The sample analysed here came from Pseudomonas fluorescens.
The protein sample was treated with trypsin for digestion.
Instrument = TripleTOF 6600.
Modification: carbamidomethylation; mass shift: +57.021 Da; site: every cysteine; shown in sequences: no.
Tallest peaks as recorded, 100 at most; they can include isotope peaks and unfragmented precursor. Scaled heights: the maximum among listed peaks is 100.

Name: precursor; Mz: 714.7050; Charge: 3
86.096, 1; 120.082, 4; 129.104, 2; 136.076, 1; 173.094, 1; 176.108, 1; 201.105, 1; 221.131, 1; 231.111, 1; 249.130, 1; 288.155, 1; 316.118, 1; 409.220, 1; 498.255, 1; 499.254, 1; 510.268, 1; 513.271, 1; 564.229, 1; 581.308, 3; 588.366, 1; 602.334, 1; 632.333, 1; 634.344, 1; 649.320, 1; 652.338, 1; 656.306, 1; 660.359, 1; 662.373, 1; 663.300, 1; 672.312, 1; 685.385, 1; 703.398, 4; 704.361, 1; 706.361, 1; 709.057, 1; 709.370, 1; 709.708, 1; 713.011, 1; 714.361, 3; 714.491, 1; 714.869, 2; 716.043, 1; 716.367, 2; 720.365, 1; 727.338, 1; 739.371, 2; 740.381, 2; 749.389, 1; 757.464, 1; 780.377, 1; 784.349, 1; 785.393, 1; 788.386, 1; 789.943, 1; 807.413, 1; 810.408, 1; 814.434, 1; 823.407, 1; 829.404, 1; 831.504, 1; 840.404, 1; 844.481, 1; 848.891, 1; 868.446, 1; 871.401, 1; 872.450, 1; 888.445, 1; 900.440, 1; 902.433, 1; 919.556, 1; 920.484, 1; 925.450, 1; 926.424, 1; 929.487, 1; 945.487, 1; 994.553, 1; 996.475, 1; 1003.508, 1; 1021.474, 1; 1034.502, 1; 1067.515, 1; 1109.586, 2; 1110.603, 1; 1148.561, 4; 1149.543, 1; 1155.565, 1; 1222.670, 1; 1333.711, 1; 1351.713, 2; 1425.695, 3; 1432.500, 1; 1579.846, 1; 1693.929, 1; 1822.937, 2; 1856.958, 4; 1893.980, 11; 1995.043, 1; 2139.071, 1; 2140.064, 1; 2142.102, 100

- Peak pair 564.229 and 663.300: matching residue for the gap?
  Measured gap 99.071 versus residue mass 99.068: a match to valine (V).

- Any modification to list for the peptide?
  No.

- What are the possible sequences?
    FTAEDVKEIDYKDLNTLK - very strong, 99%

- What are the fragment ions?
  imm L/I	86.096
imm F	120.082
y(1)-H2O+	129.104
imm Y	136.076
a(2)+	221.131
b(2)-H2O+	231.111
b(5)+	564.229
y(5)+	588.366
b(11)++	656.306
b(6)+	663.300
y(6)-H2O+	685.385
y(6)+	703.398
b(12)++	720.365
y(13)++	789.943
y(7)+	831.504
b(8)-H2O+	902.433
y(8)+	994.553
y(9)+	1109.586
b(10)+	1148.561
y(10)+	1222.670
y(11)-H2O+	1333.711
y(11)+	1351.713
y(14)+	1693.929
y(15)+	1822.937
y(16)+	1893.980
y(17)+	1995.043
precursor+	2142.102